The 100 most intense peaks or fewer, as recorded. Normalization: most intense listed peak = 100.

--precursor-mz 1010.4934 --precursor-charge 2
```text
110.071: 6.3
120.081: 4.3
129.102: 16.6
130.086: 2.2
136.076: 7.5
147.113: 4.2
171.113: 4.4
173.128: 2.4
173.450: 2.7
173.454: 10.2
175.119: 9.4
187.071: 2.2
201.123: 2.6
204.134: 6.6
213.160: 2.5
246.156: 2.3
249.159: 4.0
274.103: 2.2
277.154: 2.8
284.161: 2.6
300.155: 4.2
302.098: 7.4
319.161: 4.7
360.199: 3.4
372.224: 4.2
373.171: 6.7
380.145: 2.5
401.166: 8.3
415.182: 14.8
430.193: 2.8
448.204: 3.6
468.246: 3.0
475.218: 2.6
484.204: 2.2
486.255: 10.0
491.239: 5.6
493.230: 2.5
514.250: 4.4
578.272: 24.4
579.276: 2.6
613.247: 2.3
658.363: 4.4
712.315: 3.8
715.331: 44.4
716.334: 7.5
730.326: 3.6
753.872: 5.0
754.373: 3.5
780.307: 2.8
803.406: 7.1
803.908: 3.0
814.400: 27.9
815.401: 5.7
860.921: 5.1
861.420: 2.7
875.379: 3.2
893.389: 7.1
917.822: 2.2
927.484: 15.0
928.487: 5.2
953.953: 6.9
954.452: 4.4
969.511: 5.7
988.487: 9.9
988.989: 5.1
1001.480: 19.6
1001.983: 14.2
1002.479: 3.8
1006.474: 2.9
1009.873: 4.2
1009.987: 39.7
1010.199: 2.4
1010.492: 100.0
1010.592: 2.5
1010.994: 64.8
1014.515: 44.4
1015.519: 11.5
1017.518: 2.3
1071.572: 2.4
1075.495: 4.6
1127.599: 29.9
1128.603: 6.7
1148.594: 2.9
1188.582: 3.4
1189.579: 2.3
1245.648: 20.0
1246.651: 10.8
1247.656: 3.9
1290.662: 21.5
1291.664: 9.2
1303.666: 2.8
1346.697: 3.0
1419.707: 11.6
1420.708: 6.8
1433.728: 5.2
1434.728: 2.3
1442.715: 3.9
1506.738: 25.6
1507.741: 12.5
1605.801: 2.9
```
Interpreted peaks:
175.119  y1 +R
246.156  y2 +A
360.199  y3 +N
491.239  y4 +M
578.272  y5 +S
715.331  y6 +H
814.400  y7 +V
927.484  y8 +L
1014.515  y9 +S
1127.599  y10 +L
1290.662  y11 +Y
1419.707  y12 +E
1506.738  y13 +S
753.872  y13++
1605.801  y14 +V
803.406  y14++
860.921  y15++ +D
953.953  y17++ +GE
171.113  b2 +IG
300.155  b3 +E
415.182  b4 +D
514.250  b5 +V
730.326  b7 +SE
893.389  b8 +Y
1006.474  b9 +L
1442.715  b13
712.315  b7-H2O
875.379  b8-H2O
1075.495  b10-H2O
1188.582  b11-H2O
486.255  a5
1001.480  prec-H2O++
1010.492  prec++
173.128  int(LS-CO)
187.071  int(GE)
201.123  int(LS)
213.160  int(LV)
249.159  int(YL-CO)
277.154  int(YL)
302.098  int(GED)
380.145  int(SEY)
401.166  int(GEDV)
493.230  int(SEYL)
110.071  imm(H)
136.076  imm(Y)
579.276  y5 isotope
716.334  y6 isotope
754.373  y13++ isotope
803.908  y14++ isotope
815.401  y7 isotope
861.420  y15++ isotope
928.487  y8 isotope
954.452  y17++ isotope
1001.983  prec-H2O++ isotope
1002.479  prec-H2O++ 2nd isotope
1010.994  prec++ isotope
1015.519  y9 isotope
1128.603  y10 isotope
1189.579  b11-H2O isotope
1291.664  y11 isotope
1420.708  y12 isotope
1507.741  y13 isotope
ID: IGEDVSEYLSLVHSMNAR, near certain, 99%
Modified residues: none
Elemental formula: C86H138N24O30S
Calculated mass: 2018.9731 Da
Matched intensity: 76%
Protein: Argininosuccinate lyase (argH, A0AA86DZ44)
Residues: 418-435
Observed mass: 2018.972 Da

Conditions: The study's record names Sulfurospirillum multivorans and Sulfurospirillum cavolei NBRC 109482. Recorded for this sample: material: cells; extract: crude extract, short SDS gel cleanup. The digestion used trypsin. Acquired on Orbitrap Fusion with HCD.